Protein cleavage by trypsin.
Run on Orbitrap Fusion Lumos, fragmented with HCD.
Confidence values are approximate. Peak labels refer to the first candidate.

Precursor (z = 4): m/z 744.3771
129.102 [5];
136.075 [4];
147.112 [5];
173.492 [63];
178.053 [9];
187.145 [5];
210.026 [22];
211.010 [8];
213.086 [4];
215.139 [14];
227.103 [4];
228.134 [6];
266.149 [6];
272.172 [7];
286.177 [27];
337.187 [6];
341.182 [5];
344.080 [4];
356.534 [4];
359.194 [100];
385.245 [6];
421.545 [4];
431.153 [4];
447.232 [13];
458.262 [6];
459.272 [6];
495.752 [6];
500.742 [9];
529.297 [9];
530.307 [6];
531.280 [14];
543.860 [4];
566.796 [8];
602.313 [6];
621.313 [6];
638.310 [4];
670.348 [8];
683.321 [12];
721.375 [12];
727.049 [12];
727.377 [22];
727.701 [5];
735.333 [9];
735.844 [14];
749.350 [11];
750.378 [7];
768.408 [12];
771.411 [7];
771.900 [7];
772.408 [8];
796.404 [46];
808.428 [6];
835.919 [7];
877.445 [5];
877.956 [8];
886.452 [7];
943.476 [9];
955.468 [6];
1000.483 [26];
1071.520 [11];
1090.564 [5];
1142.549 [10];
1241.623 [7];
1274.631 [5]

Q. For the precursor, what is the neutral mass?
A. Neutral mass = 4 × (m/z − 1.00728) = 2973.479 Da.

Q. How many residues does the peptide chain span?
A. 31 residues in total.

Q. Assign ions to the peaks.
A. 129.102 [y1-18] | 147.112 [y1] | 337.187 [int PPAA] | 447.232 [b8^2+] | 495.752 [b9^2+] | 500.742 [y10^2+] | 531.280 [b10^2+] | 566.796 [b11^2+] | 602.313 [b12^2+] | 621.313 [y13^2+] | 683.321 [b6] | 721.375 [y15^2+] | 727.049 [y24^3+] | 749.350 [y8-17] | 768.408 [a7] | 771.900 [y16^2+] | 772.408 [y16^2+ M+1] | 796.404 [b7] | 835.919 [y18^2+] | 877.445 [y19-18^2+] | 877.956 [y19-17^2+] | 886.452 [y19^2+] | 943.476 [b30^3+] | 1000.483 [y10] | 1071.520 [y11] | 1142.549 [y12] | 1241.623 [y13]

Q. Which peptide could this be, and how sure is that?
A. RPGNEELPPAAATGATSLVAAPHSSSSSPSK
Probability correct: 0.99

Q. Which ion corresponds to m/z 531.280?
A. m/z 531.280: b10^2+, the first 10 residues (RPGNEELPPA), charge 2+.

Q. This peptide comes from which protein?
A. GTPase-activating protein and VPS9 domain-containing protein 1 (Gapvd1, Q6PAR5), residues 921 to 951.